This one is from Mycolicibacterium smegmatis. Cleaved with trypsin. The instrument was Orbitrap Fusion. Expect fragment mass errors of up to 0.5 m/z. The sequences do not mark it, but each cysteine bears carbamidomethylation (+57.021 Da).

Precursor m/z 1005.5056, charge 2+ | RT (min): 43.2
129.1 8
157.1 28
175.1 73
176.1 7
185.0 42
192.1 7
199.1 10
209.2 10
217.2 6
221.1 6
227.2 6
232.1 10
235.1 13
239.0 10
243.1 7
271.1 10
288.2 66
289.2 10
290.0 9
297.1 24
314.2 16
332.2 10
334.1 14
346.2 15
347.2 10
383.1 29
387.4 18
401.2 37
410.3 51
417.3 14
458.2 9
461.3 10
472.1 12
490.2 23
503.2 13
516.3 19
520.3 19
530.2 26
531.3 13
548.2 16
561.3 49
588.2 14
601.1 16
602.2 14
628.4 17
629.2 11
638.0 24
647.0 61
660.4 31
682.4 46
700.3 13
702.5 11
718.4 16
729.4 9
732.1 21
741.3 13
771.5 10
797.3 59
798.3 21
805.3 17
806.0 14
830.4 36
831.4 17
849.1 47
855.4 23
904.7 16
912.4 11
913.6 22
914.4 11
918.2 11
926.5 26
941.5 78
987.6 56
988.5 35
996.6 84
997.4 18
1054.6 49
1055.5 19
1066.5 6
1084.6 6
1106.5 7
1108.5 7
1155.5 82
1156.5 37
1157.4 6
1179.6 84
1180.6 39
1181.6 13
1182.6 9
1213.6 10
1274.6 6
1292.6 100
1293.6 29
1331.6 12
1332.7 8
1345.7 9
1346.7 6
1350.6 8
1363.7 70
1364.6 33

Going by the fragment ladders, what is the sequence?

The neutral mass of the precursor (m/z 1005.5056, 2+) is 2008.997 Da.

y series, C-terminal end first, starting from the mass of water plus a proton (19.018):
y1 175.1: +156.1 = R
y2 288.2: +113.1 = L/I
y3 417.3: +129.1 = E
y5 561.3: +144.0 = possibly G + S (order not shown)
y6 660.4: +99.1 = V
y7 797.3: +136.9 = H
y8 926.5: +129.2 = E
y9 1054.6: +128.1 = K/Q
y10 1155.5: +100.9 = T
y11 1292.6: +137.1 = H
y12 1363.7: +71.1 = A
The last y ion falls 646.3 short of MH+, which corresponds to a gap (residues unknown)

b fragments, read from the N-terminus, starting with one proton (1.007):
b2 185.0: +184.0 = possibly A + L/I, or P + S (order not shown)
b3 314.2: +129.2 = E
b4 401.2: +87.0 = S
b5 548.2: +147.0 = F
b7 718.4: +170.2 = possibly A + V, or G + L/I (order not shown)
b8 855.4: +137.0 = H
b10 1084.6: +229.2 = possibly D + N, or K/Q + T (order not shown)
b11 1213.6: +129.0 = E
b12 1350.6: +137.0 = H

Joining the ladders at b 548.2 and y 1363.7: 99.1 = V

Putting the steps together: (184.0 Da)ESFVAHT(K/Q)EHV(144.0 Da)ELR. This is not a full sequence. Read L as L or I.

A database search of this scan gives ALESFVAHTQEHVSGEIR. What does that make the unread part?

Gap 184.0 -> AL (184.121)
Gap 144.0 -> SG (144.053)
Whole peptide: calculated 2008.997 Da, measured 2008.997.

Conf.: 99%
Peak assignments: 1292.6 is y11; 996.6 is p-H2O 2+; 1155.5 is y10; 175.1 is y1; 1363.7 is y12; 288.2 is y2; 647.0 is y11 2+; 797.3 is y7; 1054.6 is y9; 561.3 is y5; 849.1 is y15 2+; 682.4 is y12 2+; 185.0 is b2; 1156.5 is y10 isotope; 401.2 is b4; 1364.6 is y12 isotope; 660.4 is y6; 1293.6 is y11 isotope; 383.1 is b4-H2O; 157.1 is a2 or y1-H2O; 926.5 is y8; 530.2 is b5-H2O; 855.4 is b8; 913.6 is y16 2+; 732.1 is y13 2+; 798.3 is y7 isotope; 520.3 is a5; 1055.5 is y9 isotope; 548.2 is b5; 314.2 is b3; 718.4 is b7; 417.3 is y3; 700.3 is b7-H2O; 1213.6 is b11; 271.1 is y2-NH3; 1350.6 is b12; 1084.6 is b10; 1274.6 is y11-H2O; 1066.5 is b10-H2O